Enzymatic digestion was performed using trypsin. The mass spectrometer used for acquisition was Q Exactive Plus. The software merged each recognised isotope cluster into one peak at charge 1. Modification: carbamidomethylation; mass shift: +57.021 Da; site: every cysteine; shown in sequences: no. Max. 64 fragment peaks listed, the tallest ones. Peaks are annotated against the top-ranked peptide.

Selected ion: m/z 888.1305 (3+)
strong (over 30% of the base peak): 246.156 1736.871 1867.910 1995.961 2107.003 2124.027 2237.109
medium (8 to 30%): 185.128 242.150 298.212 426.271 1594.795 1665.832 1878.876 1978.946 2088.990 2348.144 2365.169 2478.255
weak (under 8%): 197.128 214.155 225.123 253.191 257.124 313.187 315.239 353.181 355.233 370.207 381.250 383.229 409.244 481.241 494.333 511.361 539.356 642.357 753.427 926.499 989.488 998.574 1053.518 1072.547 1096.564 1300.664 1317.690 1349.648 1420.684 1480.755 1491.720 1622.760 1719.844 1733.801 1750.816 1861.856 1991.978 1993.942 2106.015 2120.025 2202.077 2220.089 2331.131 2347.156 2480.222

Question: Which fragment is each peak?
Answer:
2124.027,y(19)
2237.109,y(20)
1867.910,y(17)
246.156,y(2)
1995.961,y(18)
1736.871,y(16)
2107.003,y(19)-NH3
2365.169,y(21)
1665.832,y(15)
242.150,internal LQ
1978.946,y(18)-NH3
426.271,b(4)
185.128,b(2)
2348.144,y(21)-NH3
1594.795,y(14)
298.212,b(3)
2478.255,y(22)
2347.156,y(21)-H2O
642.357,y(6)
1317.690,y(12)
998.574,y(9)
539.356,b(5)
2220.089,y(20)-NH3
1480.755,y(13)
355.233,internal LLQ
2106.015,y(19)-H2O
1053.518,y(19)-H2O^2
370.207,internal QIQ
409.244,b(4)-NH3
214.155,internal LQ-CO
511.361,a(5)
1300.664,y(12)-NH3
1096.564,y(10)-NH3
1719.844,y(16)-NH3
257.124,internal QQ
989.488,y(18)-H2O^2

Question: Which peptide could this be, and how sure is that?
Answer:
* ALLQIQQMAANYGFDISRPAIDAR | high

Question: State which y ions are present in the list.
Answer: y2, y6, y9, y12, y13, y14, y15, y16, y17, y18, y19, y20, y21 and y22.